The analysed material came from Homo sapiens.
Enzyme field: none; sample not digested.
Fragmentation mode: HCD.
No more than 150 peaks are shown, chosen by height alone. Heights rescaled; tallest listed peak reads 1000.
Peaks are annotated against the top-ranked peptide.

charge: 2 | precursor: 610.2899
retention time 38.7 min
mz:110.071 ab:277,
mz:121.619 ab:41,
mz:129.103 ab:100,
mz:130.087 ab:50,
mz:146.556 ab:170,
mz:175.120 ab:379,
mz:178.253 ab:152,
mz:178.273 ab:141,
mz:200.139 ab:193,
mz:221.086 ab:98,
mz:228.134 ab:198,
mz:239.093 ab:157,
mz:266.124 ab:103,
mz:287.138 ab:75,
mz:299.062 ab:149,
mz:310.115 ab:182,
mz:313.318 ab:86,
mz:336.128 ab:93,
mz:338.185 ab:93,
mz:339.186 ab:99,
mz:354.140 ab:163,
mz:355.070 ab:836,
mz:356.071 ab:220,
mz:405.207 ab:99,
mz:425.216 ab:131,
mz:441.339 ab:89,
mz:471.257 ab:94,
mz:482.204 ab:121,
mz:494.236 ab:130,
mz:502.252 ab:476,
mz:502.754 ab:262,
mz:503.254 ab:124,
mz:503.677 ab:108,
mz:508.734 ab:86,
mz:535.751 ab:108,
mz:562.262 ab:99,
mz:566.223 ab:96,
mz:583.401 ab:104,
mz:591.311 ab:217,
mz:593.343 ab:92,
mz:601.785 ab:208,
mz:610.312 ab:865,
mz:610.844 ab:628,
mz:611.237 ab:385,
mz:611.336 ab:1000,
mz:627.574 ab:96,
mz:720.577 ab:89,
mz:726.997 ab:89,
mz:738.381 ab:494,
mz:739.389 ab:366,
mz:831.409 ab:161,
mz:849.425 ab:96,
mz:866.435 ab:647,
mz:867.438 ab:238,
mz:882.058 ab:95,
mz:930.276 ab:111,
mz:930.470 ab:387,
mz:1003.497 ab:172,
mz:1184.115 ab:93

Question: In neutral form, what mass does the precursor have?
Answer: Computed: 1218.565 Da. Method: (m/z − 1.00728) × 2.

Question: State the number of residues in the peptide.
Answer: 10 amino acid residues.

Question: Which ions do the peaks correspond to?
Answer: y7 (866.44), y6 (738.38), y8++ (502.25), y1 (175.12), y6 13C (739.39), Imm-H (110.07), y8++ 13C (502.75), y7 13C (867.44), y5 (591.31), parent-NH3++ (601.79), y8 (1003.50), b3 (354.14), y7-NH3++ (425.22), y8++ 13C2 (503.25), b4 (482.20), internal HQ (266.12), y3 (405.21), y7-NH3 (849.43), b3-H2O (336.13), y2-NH3 (287.14)

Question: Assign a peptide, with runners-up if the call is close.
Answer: DTHQFSVTER [very high]

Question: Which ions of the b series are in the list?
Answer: b3 and b4.

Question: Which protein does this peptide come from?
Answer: Endoplasmic reticulum-Golgi intermediate compartment protein 2 (ERGIC2, Q96RQ1), residues 266 to 275.

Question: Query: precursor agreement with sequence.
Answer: Calculated m/z 610.2887 implies an error of +1.9 ppm.